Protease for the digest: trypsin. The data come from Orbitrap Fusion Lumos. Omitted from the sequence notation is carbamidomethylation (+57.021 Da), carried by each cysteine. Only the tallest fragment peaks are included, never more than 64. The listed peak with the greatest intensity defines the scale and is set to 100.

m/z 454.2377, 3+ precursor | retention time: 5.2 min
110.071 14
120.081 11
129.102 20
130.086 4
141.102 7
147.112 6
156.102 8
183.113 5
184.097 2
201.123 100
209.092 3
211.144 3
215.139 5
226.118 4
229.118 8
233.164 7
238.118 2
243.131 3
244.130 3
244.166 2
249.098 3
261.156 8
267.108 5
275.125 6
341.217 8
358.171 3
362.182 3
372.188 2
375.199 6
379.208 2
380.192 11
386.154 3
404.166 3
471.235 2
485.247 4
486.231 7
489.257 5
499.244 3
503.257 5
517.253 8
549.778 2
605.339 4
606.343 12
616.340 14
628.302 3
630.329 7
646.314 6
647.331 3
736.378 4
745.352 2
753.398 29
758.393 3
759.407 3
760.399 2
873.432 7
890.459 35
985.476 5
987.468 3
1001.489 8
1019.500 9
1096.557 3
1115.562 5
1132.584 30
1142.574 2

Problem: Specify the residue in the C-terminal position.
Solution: Lysine, K.

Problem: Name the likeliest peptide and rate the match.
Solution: DILEHHLQNNK - very high, 99%

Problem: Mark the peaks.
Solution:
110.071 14 H immonium
120.081 11 ?
129.102 20 y1-H2O
130.086 4 y1-NH3
141.102 7 ?
147.112 6 y1
156.102 8 ?
183.113 5 ?
184.097 2 ?
201.123 100 a2
209.092 3 ?
211.144 3 ?
215.139 5 int(LE-CO)
226.118 4 ?
229.118 8 b2
233.164 7 ?
238.118 2 ?
243.131 3 int(LE)
244.130 3 y2-NH3
244.166 2 ?
249.098 3 int(EH-H2O)
261.156 8 y2
267.108 5 int(EH)
275.125 6 int(HH)
341.217 8 ?
358.171 3 y3-NH3
362.182 3 int(LEH-H2O)
372.188 2 ?
375.199 6 y3
379.208 2 int(HLQ)
380.192 11 int(LEH)
386.154 3 int(EHH-H2O)
404.166 3 int(EHH)
471.235 2 ?
485.247 4 b8-NH3++
486.231 7 y4-NH3
489.257 5 ?
499.244 3 ?
503.257 5 y4
517.253 8 int(LEHH)
549.778 2 ?
605.339 4 ?
606.343 12 ?
616.340 14 y5
628.302 3 ?
630.329 7 ?
646.314 6 ?
647.331 3 ?
736.378 4 y6-NH3
745.352 2 ?
753.398 29 y6
758.393 3 ?
759.407 3 ?
760.399 2 ?
873.432 7 y7-NH3
890.459 35 y7
985.476 5 ?
987.468 3 ?
1001.489 8 y8-H2O
1019.500 9 y8
1096.557 3 ?
1115.562 5 y9-NH3
1132.584 30 y9
1142.574 2 ?

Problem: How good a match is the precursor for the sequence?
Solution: The calculated m/z comes out at 454.2371, for an error of +1.3 ppm.

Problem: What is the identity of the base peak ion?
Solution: m/z 201.123 is assigned as a2, that is, the first 2 residues (DI), charge 1+, minus CO.

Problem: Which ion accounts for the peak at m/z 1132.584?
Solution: The peak at m/z 1132.584 is y9: the last 9 residues (LEHHLQNNK), charge 1+.

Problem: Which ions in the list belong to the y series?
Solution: y1, y2, y3, y4, y5, y6, y7, y8 and y9.